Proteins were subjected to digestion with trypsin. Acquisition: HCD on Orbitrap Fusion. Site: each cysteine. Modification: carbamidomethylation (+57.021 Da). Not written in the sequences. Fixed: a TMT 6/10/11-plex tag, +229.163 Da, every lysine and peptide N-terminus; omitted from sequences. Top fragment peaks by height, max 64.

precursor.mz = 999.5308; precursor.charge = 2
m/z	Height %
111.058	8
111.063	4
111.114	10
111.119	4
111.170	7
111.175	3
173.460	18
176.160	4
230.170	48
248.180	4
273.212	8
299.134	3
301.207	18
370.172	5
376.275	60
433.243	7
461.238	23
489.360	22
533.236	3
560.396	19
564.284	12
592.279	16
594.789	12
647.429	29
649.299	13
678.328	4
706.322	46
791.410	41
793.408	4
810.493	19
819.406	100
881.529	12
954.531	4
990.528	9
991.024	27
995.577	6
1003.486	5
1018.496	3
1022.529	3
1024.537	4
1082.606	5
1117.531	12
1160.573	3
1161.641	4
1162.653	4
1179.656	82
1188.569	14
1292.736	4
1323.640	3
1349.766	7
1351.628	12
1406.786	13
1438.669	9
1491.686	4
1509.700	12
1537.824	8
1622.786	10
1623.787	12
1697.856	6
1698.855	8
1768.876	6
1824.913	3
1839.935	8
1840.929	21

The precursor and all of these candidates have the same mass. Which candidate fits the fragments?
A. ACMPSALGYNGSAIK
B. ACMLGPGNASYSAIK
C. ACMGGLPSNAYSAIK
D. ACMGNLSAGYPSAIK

C fits best. How many b and y ions does each candidate match? 14 for A, 17 for B, 27 for C and 16 for D.

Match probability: 0.99
Peak identities:
230.170	tag ion
273.212	a1
299.134	PSN internal
301.207	b1
370.172	PSNA internal
376.275	y1
433.243	a2
461.238	b2
489.360	y2
533.236	PSNAY internal
560.396	y3
564.284	a3
592.279	b3
647.429	y4
649.299	b4
678.328	a5
706.322	b5
791.410	a6
810.493	y5
819.406	b6
881.529	y6
990.528	parent-H2O 2+
991.024	parent-NH3 2+
995.577	y7
1003.486	b8
1082.606	y8
1117.531	b9
1160.573	a10
1161.641	y9-H2O
1162.653	y9-H2O isotope
1179.656	y9
1188.569	b10
1292.736	y10
1323.640	a11
1349.766	y11
1351.628	b11
1406.786	y12
1438.669	b12
1491.686	b13-H2O
1509.700	b13
1537.824	y13
1622.786	b14
1623.787	b14 isotope
1697.856	y14
1698.855	y14 isotope